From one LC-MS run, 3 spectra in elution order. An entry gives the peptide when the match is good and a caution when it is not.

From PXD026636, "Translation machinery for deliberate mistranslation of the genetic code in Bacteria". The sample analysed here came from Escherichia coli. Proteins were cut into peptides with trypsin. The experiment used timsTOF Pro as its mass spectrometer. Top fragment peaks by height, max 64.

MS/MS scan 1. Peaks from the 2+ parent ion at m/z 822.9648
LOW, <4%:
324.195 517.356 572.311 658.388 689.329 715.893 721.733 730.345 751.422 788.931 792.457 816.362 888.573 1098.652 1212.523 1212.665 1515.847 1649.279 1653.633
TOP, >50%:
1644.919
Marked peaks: 658.388 y11++, 1644.919 p
Interpretation: ISEIEADLEKLTRK
Chance of being right: 60%
Observed mass: 1643.915 Da

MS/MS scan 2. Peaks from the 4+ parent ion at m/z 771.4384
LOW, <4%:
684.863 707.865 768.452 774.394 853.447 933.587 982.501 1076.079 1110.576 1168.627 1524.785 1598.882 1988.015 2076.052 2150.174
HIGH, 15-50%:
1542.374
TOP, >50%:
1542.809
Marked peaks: 2150.174 y20, 1168.627 y22++, 933.587 b9, 1598.882 b15
Interpretation: RALPLPVSVPSHC[Carbamidomethyl]ALMKPAADKLAVELAK
Chance of being right: 60%
Observed mass: 3081.724 Da

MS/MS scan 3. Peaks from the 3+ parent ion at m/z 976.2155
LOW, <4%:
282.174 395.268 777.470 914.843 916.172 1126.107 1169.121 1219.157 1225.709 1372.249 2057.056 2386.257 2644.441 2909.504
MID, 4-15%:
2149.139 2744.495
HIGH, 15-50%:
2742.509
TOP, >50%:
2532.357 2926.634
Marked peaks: 1225.709 y12, 2532.357 y24, 2742.509 y26, 914.843 y26+++, 395.268 b4, 2926.634 p
Interpretation: ALPLPVSVPSHC[Carbamidomethyl]ALMKPAADKLAVELAK
Chance of being right: 60%
Observed mass: 2925.625 Da